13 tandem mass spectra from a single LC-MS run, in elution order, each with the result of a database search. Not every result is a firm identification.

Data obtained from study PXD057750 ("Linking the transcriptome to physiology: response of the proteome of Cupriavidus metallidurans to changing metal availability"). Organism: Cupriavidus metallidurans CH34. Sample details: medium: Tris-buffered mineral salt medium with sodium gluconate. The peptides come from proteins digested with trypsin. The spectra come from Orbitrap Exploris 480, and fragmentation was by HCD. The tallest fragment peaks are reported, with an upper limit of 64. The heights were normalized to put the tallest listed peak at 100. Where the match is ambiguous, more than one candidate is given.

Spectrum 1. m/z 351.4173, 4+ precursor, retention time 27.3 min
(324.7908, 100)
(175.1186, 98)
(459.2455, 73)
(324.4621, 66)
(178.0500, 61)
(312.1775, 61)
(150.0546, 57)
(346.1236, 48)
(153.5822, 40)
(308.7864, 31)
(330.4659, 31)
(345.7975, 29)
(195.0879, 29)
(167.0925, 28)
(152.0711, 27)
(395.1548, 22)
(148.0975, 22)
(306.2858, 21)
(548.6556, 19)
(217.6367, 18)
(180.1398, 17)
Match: no confident match

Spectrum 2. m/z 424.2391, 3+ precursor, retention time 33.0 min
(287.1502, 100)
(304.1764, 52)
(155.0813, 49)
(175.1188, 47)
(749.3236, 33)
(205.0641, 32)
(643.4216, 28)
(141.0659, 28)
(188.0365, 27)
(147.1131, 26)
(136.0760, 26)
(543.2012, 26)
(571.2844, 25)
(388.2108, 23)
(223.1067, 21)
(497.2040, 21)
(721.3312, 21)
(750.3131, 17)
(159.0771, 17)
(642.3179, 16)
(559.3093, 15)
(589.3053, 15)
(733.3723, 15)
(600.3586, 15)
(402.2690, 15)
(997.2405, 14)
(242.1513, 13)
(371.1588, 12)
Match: unidentified

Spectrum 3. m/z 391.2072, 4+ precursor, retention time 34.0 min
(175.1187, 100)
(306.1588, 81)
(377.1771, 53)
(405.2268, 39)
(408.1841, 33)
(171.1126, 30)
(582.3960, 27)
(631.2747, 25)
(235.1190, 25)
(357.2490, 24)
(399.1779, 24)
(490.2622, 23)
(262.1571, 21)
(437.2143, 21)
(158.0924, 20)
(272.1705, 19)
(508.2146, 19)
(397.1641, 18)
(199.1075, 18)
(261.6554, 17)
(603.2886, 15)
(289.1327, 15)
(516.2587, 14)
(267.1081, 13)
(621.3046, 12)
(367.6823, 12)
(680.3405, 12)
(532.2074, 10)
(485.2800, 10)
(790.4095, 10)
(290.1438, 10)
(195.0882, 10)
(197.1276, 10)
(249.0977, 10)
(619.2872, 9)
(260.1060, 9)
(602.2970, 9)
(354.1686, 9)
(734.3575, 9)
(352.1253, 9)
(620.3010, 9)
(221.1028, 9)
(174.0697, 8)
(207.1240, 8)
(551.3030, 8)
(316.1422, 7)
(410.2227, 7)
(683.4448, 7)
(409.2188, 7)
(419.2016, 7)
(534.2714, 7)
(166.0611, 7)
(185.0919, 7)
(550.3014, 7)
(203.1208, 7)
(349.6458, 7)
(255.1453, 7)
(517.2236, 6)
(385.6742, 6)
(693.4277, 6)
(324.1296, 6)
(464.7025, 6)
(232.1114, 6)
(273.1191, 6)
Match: unidentified

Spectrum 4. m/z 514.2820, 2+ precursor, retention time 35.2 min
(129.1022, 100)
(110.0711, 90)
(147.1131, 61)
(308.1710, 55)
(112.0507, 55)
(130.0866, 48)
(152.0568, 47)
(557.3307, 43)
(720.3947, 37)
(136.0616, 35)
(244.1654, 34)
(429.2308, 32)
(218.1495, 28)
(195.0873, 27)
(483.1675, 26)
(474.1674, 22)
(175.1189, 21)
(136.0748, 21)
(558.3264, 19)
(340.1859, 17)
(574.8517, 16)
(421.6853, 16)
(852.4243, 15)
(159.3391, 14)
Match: LGHYPELAK
Estimated confidence: 95%
Mass error: -0.4 ppm; Order taken from the database: L1-G2, P5-L7
Assignments: y1 +K at 147.11, y2 +A at 218.15, y5 +PEL at 557.33, y6 +Y at 720.39, y7(2+) +H at 429.23, b3 +LGH at 308.17, y1-H2O at 129.10, y1-NH3 at 130.09, int(GH) at 195.09, int(PEL) at 340.19, immonium H at 110.07, immonium Y at 136.07

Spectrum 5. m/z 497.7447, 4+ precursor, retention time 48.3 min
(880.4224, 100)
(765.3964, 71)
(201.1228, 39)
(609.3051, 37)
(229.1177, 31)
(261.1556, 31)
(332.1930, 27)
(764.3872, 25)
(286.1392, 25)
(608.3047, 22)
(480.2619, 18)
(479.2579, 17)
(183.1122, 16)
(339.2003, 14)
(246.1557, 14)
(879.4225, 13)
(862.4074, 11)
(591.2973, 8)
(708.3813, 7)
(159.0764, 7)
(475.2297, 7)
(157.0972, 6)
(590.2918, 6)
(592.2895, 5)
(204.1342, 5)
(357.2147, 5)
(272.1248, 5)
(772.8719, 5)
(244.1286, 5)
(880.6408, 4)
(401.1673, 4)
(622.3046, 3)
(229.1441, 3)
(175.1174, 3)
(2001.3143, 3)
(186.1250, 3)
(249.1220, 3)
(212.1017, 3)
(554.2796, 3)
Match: TGATLNAHDRDTLFGGDAR
Estimated confidence: 90%
Mass error: -0.5 ppm; Order taken from the database: T1-G2, A3-L5, N6-D9, R10-L13, G15-D17
Assignments: y1 +R at 175.12, y2 +A at 246.16, y5 +GGD at 475.23, y6 +F at 622.30, y10(2+) at 554.28, y14(2+) at 772.87, b2 +TG at 159.08, b3-H2O at 212.10
Another precursor seems to contribute: IDGVEFAGGK [z=2] - y2 at 204.13, b2 at 229.12, y3 at 261.16, b3 at 286.14, y4 at 332.19, y5 at 479.26, y6 at 608.30, y9 at 879.42

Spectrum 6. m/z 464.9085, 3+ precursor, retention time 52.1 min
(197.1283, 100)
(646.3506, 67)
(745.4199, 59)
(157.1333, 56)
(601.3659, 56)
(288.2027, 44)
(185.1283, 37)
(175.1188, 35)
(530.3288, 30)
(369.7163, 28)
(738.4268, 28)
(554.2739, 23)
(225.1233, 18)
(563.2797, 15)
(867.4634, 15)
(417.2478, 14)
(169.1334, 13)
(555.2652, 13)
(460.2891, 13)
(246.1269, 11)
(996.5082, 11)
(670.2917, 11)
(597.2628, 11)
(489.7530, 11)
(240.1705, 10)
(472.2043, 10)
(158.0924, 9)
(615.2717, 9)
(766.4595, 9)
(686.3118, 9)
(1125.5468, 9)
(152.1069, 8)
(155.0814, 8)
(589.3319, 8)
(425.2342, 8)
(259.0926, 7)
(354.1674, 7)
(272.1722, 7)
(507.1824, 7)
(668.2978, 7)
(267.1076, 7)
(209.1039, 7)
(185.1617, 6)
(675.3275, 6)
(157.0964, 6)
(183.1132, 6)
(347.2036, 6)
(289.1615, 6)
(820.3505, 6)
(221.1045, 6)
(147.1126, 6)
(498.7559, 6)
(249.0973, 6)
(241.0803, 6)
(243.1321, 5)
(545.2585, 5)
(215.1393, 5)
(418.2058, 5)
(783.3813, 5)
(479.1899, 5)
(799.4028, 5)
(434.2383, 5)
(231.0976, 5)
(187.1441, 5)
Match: no peptide assigned
Seems to contain ions of: EVRDDALIC[Carbamidomethyl]IDHEGGR [z=4] - y1 at 175.12, y3 at 289.16, y4 at 418.21, y5 at 555.27, b5 at 615.27, y6 at 670.29, b6 at 686.31

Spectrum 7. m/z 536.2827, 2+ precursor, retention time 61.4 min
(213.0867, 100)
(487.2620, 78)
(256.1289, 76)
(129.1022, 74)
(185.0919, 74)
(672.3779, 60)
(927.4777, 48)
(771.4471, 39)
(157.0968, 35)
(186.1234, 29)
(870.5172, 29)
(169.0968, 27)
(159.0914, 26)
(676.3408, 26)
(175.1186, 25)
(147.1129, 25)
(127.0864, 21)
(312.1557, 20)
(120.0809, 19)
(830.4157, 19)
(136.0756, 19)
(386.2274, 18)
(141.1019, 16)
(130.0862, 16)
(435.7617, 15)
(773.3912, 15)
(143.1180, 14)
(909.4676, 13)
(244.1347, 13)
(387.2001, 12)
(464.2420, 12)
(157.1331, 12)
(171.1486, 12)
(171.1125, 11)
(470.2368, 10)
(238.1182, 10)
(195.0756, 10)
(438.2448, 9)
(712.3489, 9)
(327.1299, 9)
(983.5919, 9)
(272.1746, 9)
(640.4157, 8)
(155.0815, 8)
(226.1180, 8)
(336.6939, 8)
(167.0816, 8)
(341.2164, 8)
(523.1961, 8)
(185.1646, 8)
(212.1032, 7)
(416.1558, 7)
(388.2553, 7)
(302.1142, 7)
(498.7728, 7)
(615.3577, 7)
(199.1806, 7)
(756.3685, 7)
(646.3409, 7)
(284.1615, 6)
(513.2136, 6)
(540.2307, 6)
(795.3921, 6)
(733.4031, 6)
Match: AGLGPPAAFDR
Estimated confidence: 85%
Mass error: -0.0 ppm; Order taken from the database: A1-L3, P6-D10
Assignments: y1 +R at 175.12, y6 at 676.34, y7 +P at 773.39, y7(2+) at 387.20, y8 +G at 830.42, y7-NH3 at 756.37, immonium F at 120.08

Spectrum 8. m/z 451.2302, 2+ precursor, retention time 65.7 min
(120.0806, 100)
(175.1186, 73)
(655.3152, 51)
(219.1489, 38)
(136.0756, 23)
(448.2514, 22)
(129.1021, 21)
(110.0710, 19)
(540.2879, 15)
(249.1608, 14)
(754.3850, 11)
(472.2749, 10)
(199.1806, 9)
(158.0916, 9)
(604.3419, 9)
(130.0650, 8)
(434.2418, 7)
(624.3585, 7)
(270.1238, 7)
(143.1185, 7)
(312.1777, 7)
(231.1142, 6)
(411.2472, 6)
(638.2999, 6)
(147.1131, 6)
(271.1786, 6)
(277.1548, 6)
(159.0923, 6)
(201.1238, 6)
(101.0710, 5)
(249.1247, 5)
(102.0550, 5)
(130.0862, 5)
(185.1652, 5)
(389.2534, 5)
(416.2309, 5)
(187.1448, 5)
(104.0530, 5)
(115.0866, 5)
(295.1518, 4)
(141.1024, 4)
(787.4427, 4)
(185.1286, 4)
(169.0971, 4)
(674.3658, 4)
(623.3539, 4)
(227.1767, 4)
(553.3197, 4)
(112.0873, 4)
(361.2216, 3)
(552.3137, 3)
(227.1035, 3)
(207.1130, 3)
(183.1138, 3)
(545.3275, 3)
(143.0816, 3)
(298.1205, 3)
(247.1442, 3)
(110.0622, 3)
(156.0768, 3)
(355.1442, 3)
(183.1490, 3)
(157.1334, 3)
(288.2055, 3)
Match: [Gln->pyro-Glu]-QWGVSSVR
Estimated confidence: 60%
Assignments: y1 +R at 175.12, y3 +SV at 361.22, y4 +S at 448.25, y6 +GV at 604.34, b2 +[Gln->pyro-Glu]-QW at 298.12, b3 +G at 355.14, y1-NH3 at 158.09, a2 at 270.12, immonium Q at 101.07, immonium R-NH3 at 112.09, immonium W at 159.09

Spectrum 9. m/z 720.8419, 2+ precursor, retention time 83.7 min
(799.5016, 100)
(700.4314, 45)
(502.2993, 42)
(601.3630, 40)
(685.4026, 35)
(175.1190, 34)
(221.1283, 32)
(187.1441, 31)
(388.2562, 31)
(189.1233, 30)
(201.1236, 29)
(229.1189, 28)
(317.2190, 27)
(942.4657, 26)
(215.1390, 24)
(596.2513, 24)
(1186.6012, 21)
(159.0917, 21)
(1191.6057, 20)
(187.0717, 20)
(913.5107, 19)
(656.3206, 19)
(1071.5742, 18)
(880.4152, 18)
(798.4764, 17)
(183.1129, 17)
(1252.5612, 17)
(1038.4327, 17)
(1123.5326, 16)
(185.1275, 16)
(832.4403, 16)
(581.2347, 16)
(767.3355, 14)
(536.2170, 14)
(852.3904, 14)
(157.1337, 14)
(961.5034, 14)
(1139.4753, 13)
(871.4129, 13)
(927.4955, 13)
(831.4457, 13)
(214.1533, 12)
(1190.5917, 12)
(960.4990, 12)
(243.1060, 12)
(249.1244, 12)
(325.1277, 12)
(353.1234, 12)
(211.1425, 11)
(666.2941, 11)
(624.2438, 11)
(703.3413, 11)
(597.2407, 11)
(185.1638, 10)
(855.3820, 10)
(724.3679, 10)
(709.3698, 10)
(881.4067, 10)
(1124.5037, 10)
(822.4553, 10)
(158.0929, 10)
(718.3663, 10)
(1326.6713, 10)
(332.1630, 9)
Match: ITGADGHDLWGEVA
Estimated confidence: 80%
Assignments: y2 +VA at 189.12, b2 +IT at 215.14, b8 at 767.34, b9 +L at 880.42, b12 +WGE at 1252.56, a2 at 187.14, immonium W at 159.09

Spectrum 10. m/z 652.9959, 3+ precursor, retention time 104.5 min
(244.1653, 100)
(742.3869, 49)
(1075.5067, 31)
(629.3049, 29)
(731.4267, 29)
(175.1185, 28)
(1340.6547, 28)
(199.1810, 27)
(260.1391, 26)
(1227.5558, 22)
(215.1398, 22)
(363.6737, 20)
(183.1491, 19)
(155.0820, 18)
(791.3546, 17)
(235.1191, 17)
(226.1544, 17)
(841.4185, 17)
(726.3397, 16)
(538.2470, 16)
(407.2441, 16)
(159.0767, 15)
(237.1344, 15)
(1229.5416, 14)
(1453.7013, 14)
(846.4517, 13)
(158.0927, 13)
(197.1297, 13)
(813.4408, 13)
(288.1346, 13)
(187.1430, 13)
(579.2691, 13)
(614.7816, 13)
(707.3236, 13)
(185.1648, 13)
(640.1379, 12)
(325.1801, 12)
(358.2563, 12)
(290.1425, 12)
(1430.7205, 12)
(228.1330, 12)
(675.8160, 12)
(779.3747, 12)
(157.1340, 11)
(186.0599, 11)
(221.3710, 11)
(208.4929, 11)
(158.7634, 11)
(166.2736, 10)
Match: no confident match

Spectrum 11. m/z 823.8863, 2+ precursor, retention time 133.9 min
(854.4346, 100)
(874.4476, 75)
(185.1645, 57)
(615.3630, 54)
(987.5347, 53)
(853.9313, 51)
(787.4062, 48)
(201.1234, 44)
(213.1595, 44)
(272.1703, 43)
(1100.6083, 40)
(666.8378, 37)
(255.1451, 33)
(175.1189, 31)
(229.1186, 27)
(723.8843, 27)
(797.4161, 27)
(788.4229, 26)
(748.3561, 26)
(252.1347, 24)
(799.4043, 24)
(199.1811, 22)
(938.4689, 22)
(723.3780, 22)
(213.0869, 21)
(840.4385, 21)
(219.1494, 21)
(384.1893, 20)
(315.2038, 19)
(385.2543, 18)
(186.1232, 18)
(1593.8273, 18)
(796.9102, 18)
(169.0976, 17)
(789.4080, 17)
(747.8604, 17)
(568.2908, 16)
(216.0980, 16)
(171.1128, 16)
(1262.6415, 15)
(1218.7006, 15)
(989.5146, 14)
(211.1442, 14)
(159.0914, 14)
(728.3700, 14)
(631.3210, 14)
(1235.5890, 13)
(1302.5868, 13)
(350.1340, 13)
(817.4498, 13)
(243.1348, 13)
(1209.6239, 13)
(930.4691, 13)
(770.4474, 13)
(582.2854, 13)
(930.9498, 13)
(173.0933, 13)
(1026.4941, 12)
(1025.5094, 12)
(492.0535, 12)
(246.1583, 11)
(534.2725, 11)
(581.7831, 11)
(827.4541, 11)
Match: no peptide assigned
Seems to contain ions of: VITGYGHAPEHVALFNPATNVLISGDMVLPR [z=4] - y1 at 175.12, b2 at 213.16, y2 at 272.17, y3 at 385.25, y5 at 615.36, b7 at 728.37, b8 at 799.40, y8 at 874.45, y9 at 987.53, b10 at 1025.51, y10 at 1100.61

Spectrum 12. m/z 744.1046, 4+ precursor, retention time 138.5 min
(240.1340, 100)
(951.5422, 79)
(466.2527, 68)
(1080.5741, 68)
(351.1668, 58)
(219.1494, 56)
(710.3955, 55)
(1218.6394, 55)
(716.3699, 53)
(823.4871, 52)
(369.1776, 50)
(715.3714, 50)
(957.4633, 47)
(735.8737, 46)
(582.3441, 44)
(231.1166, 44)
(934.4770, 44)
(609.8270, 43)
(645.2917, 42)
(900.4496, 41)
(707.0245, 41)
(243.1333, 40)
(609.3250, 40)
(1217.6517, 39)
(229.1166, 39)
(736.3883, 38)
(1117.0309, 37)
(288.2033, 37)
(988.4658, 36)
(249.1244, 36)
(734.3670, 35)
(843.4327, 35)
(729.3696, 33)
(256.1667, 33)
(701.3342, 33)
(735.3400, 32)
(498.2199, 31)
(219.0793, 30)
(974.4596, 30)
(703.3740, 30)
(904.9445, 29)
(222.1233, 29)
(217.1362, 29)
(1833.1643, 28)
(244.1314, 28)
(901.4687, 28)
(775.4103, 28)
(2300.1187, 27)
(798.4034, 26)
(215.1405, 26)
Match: no peptide assigned

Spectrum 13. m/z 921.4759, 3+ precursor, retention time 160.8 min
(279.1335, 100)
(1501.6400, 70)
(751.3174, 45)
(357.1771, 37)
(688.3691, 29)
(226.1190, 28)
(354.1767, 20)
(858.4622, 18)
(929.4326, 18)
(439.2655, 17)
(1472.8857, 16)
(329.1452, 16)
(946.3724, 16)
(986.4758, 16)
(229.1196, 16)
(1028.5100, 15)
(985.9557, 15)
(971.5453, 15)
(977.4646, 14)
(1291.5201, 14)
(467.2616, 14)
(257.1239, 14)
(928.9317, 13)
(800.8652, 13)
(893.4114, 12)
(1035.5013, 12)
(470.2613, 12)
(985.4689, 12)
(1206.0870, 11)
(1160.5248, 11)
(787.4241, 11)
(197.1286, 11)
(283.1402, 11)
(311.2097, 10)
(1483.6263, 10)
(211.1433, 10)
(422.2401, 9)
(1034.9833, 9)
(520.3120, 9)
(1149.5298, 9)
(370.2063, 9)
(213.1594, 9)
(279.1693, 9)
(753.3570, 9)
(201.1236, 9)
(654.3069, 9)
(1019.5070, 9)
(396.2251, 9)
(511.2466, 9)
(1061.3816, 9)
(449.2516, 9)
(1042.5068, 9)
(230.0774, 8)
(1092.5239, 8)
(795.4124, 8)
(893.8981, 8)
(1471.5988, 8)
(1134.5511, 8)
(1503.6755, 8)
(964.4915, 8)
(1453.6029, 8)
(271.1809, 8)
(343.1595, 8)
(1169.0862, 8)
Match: none found